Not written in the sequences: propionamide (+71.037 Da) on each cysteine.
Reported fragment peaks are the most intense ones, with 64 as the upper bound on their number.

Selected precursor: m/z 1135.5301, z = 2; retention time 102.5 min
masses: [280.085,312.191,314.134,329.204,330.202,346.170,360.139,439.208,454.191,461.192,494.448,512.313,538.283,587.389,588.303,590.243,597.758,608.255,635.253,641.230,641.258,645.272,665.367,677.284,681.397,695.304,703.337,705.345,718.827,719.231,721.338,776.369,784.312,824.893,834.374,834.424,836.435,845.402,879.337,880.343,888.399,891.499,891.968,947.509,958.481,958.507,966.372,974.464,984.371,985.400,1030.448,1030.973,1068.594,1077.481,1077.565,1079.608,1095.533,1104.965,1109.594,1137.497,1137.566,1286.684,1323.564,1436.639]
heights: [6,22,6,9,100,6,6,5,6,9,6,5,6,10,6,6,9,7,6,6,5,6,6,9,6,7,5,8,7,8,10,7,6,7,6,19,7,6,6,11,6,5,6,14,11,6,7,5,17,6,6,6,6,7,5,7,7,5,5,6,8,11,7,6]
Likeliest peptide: ETETFSDSSPIEIIDEFPTL (0.90)
Precursor mass error: -3.0 ppm
Cleavages seen: 8 of 19
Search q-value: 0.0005
Protein match: Reticulon-4 (RTN4, Q9NQC3)
Residues: 855-874
Species: Homo sapiens
Measured neutral mass: 2269.046 Da
Termini: one end was not made by the enzyme
Explained peaks: 312.191 = y3-H2O, 330.202 = y3, 360.139 = b3, 461.192 = b4, 588.303 = y5-H2O, 590.243 = b5-H2O, 608.255 = b5, 677.284 = b6-H2O, 703.337 = y6-H2O, 721.338 = y6, 834.424 = y7, 879.337 = b8-H2O, 947.509 = y8, 966.372 = b9-H2O, 984.371 = b9, 1286.684 = y11, 1323.564 = b12, 1436.639 = b13

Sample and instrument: The biological material was derived from Homo sapiens. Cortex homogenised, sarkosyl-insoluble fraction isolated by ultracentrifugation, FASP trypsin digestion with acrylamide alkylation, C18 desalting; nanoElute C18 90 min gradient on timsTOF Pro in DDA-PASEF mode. Protease used: trypsin. Instrument = timsTOF Pro.